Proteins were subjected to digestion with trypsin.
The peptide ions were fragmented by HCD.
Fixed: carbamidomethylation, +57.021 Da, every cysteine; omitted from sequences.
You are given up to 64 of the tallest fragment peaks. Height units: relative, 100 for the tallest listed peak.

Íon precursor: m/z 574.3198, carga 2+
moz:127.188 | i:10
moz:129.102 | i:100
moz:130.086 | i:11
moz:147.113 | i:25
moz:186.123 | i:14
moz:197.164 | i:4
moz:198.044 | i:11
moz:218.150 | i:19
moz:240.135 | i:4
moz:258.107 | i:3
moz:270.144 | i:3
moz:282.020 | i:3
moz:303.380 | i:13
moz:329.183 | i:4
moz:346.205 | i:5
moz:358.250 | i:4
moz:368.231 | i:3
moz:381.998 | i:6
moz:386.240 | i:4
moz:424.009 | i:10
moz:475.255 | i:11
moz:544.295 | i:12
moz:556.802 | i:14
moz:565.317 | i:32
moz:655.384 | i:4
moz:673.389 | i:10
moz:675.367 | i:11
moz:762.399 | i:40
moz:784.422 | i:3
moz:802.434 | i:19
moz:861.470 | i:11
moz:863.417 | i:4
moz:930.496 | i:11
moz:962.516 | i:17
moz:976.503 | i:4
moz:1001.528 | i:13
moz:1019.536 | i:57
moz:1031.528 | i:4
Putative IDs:
- KGTVSTVEQAK [secure, 99%]
Modified residues: none
Monoisotopic mass: 1146.6245 Da
Precursor error: +0.5 ppm
Measured neutral mass: 1146.625 Da
Order not fixed by the main ion series: T6-V7
Peak identities:
129.102,y1-H2O
130.086,y1-NH3
147.113,y1
186.123,b2
218.150,y2
258.107,internal EQ
270.144,b3-NH3
329.183,y3-NH3
346.205,y3
368.231,b4-H2O
386.240,b4
475.255,y4
565.317,precursor-H2O++
655.384,b7-H2O
673.389,b7
675.367,y6
762.399,y7
784.422,b8-H2O
802.434,b8
861.470,y8
930.496,b9
962.516,y9
1001.528,b10
1019.536,y10